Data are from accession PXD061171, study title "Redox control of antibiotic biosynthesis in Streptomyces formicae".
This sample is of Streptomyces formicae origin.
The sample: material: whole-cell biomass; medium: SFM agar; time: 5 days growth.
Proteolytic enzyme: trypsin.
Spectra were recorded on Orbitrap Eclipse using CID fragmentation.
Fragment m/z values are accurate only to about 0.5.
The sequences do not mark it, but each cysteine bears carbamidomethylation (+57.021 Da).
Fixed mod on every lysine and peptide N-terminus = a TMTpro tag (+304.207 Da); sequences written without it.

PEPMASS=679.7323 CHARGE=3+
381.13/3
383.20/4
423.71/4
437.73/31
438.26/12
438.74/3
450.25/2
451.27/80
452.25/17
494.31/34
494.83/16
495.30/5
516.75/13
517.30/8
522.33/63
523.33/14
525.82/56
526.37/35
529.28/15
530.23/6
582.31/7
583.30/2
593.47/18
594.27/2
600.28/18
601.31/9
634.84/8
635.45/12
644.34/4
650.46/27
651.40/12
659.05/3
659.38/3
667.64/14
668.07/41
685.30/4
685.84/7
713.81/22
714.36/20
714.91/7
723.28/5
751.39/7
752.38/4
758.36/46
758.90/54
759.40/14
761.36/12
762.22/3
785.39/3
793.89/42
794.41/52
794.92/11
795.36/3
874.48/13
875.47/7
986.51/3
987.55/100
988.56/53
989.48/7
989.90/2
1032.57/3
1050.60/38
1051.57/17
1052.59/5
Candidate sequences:
1) AAAENIIPTTTGAAK - 99%
Calculated mass: 2036.1763 Da
Error: -0.6 ppm
Share of listed intensity explained: 62%
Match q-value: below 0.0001
Residues whose order the peaks leave open: A1-N5, P8-T11, G12-A13
Assignments:
987.55 b7
451.27 y1
522.33 y2
525.82 y8²⁺
758.90 b13²⁺
988.56 b7 iso1
794.41 b14²⁺
1050.60 y8
494.31 b7²⁺
650.46 y4
713.81 b12-H2O²⁺
593.47 y3 or b9²⁺
1051.57 y8 iso1
452.25 y1 iso1
523.33 y2 iso1
516.75 y8-H2O²⁺
874.48 b6
651.40 y4 iso1
761.36 b5
634.84 b10-H2O²⁺
875.47 b6 iso1
582.31 y9²⁺
762.22 b5 iso1
1032.57 y8-H2O